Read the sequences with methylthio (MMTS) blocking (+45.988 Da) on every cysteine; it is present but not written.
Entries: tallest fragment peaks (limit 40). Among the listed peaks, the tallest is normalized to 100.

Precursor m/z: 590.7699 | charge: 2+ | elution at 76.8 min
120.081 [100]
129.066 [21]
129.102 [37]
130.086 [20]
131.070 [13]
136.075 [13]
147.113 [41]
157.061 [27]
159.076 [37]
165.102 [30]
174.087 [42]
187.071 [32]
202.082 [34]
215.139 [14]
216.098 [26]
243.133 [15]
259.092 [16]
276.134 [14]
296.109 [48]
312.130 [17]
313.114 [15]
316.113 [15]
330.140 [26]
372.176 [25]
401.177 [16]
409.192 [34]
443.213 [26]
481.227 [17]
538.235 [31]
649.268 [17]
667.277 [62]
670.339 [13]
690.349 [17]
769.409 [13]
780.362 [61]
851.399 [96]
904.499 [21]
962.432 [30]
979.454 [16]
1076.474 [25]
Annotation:
129.102: y1-H2O
130.086: y1-NH3
147.113: y1
174.087: a2
202.082: b2
215.139: IE-CO internal
216.098: SQ internal
243.133: IE internal
259.092: EE internal
296.109: y2
312.130: b3-H2O
313.114: b3-NH3
330.140: b3
372.176: IEE internal
401.177: b4
409.192: y3
443.213: AIEE internal
481.227: y8-H2O++
538.235: y4
649.268: y5-H2O
667.277: y5
780.362: y6
851.399: y7
962.432: y8-NH3
979.454: y8
Peptide call: NSQAIEELCK
P(correct): 99%
Mods: only the fixed ones | Molecular formula: C47H81N13O18S2 | Theoretical neutral mass: 1179.5264 Da | Intensity explained: 67% | Backbone bonds with an ion: 8 of 9 | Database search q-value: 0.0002 | From protein: Uncharacterized protein (AXG93_223s1080, A0A176W730) | Location: 360-369 | Observed mass: 1179.525 Da

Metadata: This one is from Marchantia polymorpha. The protease used was trypsin. Tandem mass spectra were obtained on Orbitrap Exploris 480 by means of HCD fragmentation.